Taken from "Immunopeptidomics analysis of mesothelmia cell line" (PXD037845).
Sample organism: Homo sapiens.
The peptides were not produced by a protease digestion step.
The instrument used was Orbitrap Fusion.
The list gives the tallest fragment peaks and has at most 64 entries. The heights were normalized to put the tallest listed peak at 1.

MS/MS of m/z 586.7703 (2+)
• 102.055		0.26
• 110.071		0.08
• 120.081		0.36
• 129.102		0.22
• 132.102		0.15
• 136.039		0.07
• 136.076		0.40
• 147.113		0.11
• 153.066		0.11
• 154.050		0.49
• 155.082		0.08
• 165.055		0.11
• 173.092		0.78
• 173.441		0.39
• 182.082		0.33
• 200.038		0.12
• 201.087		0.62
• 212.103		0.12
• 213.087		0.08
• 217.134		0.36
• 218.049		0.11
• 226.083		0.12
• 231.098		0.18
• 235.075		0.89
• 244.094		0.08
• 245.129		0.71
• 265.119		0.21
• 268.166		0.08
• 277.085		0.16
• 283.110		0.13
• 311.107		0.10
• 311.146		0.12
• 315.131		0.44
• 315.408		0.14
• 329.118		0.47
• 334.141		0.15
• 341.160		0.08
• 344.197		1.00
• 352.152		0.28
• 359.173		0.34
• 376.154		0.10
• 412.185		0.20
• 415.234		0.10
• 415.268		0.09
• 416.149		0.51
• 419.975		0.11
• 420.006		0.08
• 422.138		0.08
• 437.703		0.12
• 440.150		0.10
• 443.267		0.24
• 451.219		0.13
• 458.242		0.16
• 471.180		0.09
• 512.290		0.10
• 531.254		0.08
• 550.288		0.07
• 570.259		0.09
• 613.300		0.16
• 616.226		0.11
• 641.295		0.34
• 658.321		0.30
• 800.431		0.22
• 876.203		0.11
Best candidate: AENPFVVSM[Oxidation]Y
Estimated confidence: confident
Mods: oxidation on M9 | Chemical formula: C53H77N11O17S | Monoisotopic mass: 1171.5220 Da | Precursor mass error: +3.5 ppm | Explained intensity: 52% | Bonds covered: 7 of 9 | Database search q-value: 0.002 | Organism: Homo sapiens | Order not fixed by the main ion series: A1-E2, F5-V6
Matched peaks: E immonium = 102.055, F immonium = 120.081, Y immonium = 136.076, a2 = 173.092, y1 = 182.082, b2 = 201.087, y2-64 = 265.119, y2-18 = 311.107, b3 = 315.131, y2 = 329.118, VSM[Oxidation] internal = 334.141, PFV internal = 344.197, y3-64 = 352.152, NPF internal = 359.173, b4 = 412.185, y3 = 416.149, PFVV internal = 443.267, y4-64 = 451.219, NPFV internal = 458.242, y5-64 = 550.288, b6-17 = 641.295, b6 = 658.321